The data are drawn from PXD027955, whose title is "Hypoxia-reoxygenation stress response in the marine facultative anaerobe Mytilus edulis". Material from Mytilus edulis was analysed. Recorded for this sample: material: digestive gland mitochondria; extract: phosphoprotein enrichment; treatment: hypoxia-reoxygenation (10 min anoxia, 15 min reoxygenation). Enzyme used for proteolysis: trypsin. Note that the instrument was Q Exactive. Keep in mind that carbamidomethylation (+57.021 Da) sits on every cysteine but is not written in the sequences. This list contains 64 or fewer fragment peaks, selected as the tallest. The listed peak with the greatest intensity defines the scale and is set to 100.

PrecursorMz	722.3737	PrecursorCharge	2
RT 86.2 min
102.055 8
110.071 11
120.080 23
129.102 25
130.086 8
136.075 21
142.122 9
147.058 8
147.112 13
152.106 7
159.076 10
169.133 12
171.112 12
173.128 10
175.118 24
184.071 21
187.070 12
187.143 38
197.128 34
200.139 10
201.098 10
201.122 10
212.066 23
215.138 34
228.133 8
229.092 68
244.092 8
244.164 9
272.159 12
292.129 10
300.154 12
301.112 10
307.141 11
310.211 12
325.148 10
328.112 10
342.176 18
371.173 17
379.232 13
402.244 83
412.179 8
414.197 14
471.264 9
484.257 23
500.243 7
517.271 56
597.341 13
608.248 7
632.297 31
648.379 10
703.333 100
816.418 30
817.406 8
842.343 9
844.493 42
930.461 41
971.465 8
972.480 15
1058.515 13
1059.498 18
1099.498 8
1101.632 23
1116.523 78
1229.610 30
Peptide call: LTLGENIADN[Deamidated]GGIR
P(correct): 0.98
Modifications: deamidation on N10; Molecular formula: C60H102N18O23; Precursor error: -2.5 ppm; Intensity explained: 57%; Cleavages seen: 10 of 13; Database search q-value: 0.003; Species: Mytilus edulis; Neutral mass: 1442.733 Da
Annotation: imm E (102.055), GE-CO internal (159.076), LG internal (171.112), y(1) (175.118), GE internal (187.070), a(2) (187.143), b(2)-H2O (197.128), NI-CO internal (200.139), b(2) (215.138), NI internal (228.133), EN internal (244.092), TLG internal (272.159), LGE internal (300.154), GEN internal (301.112), b(3)-H2O (310.211), y(4) (402.244), LGEN internal (414.197), y(5)-NH3 (500.243), y(5) (517.271), y(6) (632.297), y(7) (703.333), y(8) (816.418), y(9) (930.461), y(10) (1059.498), y(11)-NH3 (1099.498), y(11) (1116.523), y(12) (1229.610)